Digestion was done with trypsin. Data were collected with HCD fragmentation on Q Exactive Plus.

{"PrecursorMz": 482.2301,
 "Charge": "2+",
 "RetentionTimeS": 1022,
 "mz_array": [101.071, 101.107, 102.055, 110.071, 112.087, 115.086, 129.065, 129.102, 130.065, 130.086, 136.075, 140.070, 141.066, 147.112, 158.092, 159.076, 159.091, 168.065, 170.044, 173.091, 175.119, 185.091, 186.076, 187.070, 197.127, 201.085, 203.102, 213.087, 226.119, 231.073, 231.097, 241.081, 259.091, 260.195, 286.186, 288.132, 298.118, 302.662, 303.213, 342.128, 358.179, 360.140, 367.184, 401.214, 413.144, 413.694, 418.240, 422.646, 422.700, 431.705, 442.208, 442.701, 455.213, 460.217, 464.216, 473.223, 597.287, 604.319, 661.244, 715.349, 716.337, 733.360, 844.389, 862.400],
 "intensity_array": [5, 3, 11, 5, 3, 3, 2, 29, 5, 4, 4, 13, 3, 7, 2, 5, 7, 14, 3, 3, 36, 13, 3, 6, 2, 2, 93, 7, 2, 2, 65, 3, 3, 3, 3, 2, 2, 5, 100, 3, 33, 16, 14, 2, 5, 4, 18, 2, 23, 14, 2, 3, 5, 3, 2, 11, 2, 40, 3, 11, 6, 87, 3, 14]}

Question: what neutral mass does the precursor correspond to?
Result 962.446 Da; calc: (m/z − 1.00728) × 2.

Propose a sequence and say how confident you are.
TEEWDKR [99%]

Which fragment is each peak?
101.107 is Imm-K; 102.055 is Imm-E; 112.087 is Imm-R-NH3; 158.092 is y1-NH3; 159.091 is Imm-W; 175.119 is y1; 203.102 is a2; 213.087 is b2-H2O; 231.097 is b2; 241.081 is internal EE-H2O; 259.091 is internal EE; 286.186 is y2-NH3; 302.662 is y4++; 303.213 is y2; 342.128 is b3-H2O; 358.179 is y5-H2O++; 360.140 is b3; 367.184 is y5++; 401.214 is y3-NH3; 418.240 is y3; 422.700 is y6-H2O++; 431.705 is y6++; 473.223 is prec-H2O++; 604.319 is y4; 661.244 is b5; 715.349 is y5-H2O; 716.337 is y5-NH3; 733.360 is y5; 844.389 is y6-H2O; 862.400 is y6

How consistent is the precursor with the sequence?
The theoretical value, m/z 482.2302, yields a relative error of -0.1 ppm.